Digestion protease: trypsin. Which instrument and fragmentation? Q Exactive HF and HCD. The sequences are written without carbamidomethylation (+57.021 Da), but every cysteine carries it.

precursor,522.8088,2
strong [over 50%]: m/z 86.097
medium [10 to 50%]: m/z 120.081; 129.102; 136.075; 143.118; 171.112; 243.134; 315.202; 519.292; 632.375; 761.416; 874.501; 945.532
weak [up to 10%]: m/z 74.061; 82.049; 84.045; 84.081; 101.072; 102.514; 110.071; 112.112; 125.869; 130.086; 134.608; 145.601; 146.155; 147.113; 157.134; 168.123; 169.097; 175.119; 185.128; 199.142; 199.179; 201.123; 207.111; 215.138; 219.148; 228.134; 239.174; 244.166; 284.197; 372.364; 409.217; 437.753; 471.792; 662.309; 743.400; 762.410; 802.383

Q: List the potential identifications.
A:
  VAIELGFPAK, probability 0.99

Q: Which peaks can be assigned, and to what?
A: 147.113 [y1 +K], 315.202 [y3 +PA], 519.292 [y5 +GF], 632.375 [y6 +L], 761.416 [y7 +E], 874.501 [y8 +I], 437.753 [y8++], 945.532 [y9 +A], 171.112 [b2 +VA], 284.197 [b3 +I], 129.102 [y1-H2O], 130.086 [y1-NH3], 201.123 [y2-NH3], 743.400 [y7-H2O], 143.118 [a2], 157.134 [internal-AI-CO], 169.097 [internal-PA], 185.128 [internal-AI], 215.138 [internal-IE-CO], 243.134 [internal-IE], 84.045 [imm E-H2O], 84.081 [imm K-NH3], 86.097 [imm L/I], 120.081 [imm F]

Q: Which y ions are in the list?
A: y1, y3, y5, y6, y7, y8 and y9.

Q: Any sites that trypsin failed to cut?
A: No site was missed.

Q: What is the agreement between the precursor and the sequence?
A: Theoretical m/z 522.8080; mass error +1.4 ppm.

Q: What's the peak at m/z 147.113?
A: You are looking at y1 at m/z 147.113, which corresponds to the last residue (K), charge 1+.